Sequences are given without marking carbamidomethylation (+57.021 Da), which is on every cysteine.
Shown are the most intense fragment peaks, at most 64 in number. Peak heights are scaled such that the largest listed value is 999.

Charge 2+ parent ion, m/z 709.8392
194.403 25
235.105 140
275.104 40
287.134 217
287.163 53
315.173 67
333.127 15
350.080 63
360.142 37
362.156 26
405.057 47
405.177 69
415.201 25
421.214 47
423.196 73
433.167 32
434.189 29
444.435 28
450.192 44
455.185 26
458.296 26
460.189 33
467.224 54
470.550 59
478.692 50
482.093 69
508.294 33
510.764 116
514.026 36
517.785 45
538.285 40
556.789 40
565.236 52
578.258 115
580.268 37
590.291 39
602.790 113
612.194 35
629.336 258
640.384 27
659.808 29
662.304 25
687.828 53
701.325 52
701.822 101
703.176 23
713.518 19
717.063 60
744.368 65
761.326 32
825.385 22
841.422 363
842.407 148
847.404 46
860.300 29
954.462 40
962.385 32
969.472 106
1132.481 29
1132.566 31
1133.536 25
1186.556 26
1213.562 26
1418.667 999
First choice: TNAYQPDGDGKPR
P(correct): 99%
Modifications: none
Elemental formula: C59H91N19O22
Calculated monoisotopic mass: 1417.6586 Da
Mass error: +3.7 ppm
Matched intensity: 51%
Cleavages seen: 6 of 12
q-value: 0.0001
Species: Brucella abortus
Residues whose order the peaks leave open: T1-A3, G8-D9, G10-R13
Annotation:
mz,ion
287.134,b3
315.173,y6++
421.214,y8++
433.167,b4-NH3
450.192,b4
578.258,b5
629.336,y6
701.325,p-NH3++
744.368,y7
841.422,y8
962.385,b9
969.472,y9
1186.556,y11-NH3
1418.667,p

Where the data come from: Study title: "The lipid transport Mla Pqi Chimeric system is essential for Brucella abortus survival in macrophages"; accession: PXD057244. Sample from Brucella abortus. The study characterises Mpc, a lipid transport complex with homology to the Mla and Pqi systems, in Brucella abortus, looking at its roles in envelope stress tolerance, macrophage survival and outer membrane vesicle lipid composition. This proteomics dataset is a Strep-tag pull-down of MpcA from a strain carrying chromosomal MpcA-StrepTag, used to identify its interaction partners. Experimental condition: material: cell lysate; extract: Strep-tag affinity pull-down of MpcA (MagStrep XT beads). The protease used was trypsin. Acquisition instrument: timsTOF Pro.